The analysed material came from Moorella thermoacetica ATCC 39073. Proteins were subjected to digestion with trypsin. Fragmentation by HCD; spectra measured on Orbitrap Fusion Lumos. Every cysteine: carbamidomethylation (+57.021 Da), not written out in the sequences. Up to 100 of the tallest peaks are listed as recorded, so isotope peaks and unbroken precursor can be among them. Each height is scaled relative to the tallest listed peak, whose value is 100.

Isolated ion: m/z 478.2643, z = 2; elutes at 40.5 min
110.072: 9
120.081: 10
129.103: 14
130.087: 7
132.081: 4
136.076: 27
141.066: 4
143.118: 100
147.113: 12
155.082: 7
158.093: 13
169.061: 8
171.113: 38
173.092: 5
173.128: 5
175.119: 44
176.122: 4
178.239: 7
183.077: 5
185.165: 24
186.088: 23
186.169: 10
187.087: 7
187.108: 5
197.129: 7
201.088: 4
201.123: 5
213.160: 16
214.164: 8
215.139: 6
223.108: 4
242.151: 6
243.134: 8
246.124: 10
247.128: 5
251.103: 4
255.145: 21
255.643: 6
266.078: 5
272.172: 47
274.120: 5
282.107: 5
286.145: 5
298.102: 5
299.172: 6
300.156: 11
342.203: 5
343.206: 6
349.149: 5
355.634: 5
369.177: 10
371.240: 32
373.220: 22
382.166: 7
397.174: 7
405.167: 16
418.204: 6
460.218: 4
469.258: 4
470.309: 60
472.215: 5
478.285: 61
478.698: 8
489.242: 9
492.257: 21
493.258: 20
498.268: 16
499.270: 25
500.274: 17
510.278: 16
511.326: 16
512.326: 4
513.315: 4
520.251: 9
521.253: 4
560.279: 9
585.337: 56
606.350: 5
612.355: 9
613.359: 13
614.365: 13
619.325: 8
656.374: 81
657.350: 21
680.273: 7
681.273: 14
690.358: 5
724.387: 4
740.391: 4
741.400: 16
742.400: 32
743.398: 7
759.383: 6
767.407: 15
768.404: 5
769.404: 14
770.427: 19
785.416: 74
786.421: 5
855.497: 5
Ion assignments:
* 143.118 = a2
* 158.093 = y1-NH3
* 171.113 = b2
* 173.092 = int. EA-CO
* 175.119 = y1
* 176.122 = y1 isotope
* 183.077 = int. EA-H2O
* 197.129 = int. VP
* 201.088 = int. EA
* 215.139 = int. LE-CO
* 243.134 = int. LE
* 255.145 = y2-NH3
* 272.172 = y2
* 300.156 = b3
* 371.240 = y3
* 469.258 = precursor-H2O^2+
* 470.309 = y4
* 585.337 = y5
* 656.374 = y6
* 767.407 = y7-H2O
* 768.404 = y7-H2O isotope
* 785.416 = y7
* 786.421 = y7 isotope
Candidate: GLEADVVPR - 0.99
Modified residues: none; Elemental formula: C41H70N12O14; Calculated monoisotopic mass: 954.5134 Da; Precursor error: +0.6 ppm; Explained intensity: 44%; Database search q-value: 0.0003; Measured neutral mass: 954.514 Da; Residues the ladder does not order: G1-L2